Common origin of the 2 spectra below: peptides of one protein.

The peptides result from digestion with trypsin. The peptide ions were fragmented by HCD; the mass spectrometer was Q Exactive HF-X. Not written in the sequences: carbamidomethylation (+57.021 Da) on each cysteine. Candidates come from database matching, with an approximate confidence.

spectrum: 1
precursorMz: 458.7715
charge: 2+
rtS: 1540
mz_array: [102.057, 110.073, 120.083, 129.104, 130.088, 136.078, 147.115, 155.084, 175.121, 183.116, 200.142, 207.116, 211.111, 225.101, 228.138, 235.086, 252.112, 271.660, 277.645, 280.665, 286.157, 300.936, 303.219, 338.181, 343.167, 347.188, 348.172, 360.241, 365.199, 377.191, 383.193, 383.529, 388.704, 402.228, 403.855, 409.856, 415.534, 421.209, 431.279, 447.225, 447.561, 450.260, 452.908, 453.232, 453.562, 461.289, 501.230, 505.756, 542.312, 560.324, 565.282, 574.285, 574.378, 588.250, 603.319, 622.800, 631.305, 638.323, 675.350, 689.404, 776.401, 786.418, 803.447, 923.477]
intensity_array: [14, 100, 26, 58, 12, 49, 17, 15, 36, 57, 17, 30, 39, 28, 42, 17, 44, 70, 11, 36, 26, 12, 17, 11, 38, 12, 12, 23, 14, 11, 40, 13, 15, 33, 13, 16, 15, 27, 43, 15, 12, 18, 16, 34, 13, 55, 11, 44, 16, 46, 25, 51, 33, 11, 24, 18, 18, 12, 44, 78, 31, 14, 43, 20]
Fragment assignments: {"689.40": "y_6", "461.29": "y_4", "803.45": "y_7", "228.14": "b_2", "211.11": "b_2-17", "343.17": "b_3", "175.12": "y_1", "402.23": "y_7^2", "574.38": "y_5", "360.24": "y_3", "450.26": "parent-17^2", "303.22": "y_2", "200.14": "a_2", "786.42": "y_7-17"}
Leading candidate: LNDLTGKR
P(correct): 99%

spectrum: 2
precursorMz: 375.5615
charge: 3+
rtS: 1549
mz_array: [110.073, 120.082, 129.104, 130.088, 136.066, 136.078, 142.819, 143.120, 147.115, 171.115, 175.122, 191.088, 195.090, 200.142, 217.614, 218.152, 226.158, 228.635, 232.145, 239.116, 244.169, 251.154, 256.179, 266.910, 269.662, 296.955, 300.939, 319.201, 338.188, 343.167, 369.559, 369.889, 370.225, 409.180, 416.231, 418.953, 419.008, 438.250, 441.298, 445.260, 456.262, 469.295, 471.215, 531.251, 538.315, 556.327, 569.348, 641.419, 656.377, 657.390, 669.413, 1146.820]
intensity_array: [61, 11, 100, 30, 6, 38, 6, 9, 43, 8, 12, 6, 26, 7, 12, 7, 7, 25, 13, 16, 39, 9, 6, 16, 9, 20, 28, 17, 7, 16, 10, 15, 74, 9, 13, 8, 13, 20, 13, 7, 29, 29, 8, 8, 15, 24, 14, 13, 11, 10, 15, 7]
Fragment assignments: {"129.10": "y_1-18", "370.23": "b_3", "110.07": "Imm-H", "147.12": "y_1", "130.09": "y_1-17", "469.30": "b_4", "456.26": "y_4", "228.64": "y_4^2", "556.33": "b_5", "438.25": "y_4-18", "319.20": "y_3", "239.12": "int(HT)", "669.41": "b_6", "369.89": "parent-17^3", "538.32": "b_5-18", "569.35": "y_5", "441.30": "a_4", "641.42": "a_6", "120.08": "b_2-17^2", "656.38": "y_6", "369.56": "parent-18^3", "269.66": "b_5-18^2", "251.15": "int(IH)", "200.14": "y_2-18", "445.26": "b_8-18^2", "218.15": "y_2", "338.19": "int(SIH)", "256.18": "b_2"}
Leading candidate: RVNVSIHTAK
P(correct): 99%

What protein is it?
Small ribosomal subunit protein uS3 (rpsC, A0A1D2KUI7, Brochothrix thermosphacta).

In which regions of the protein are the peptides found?
RVNVSIHTAK (62-71), LNDLTGKR (90-97).

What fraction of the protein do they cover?
18 of 220 amino acid residues (8%).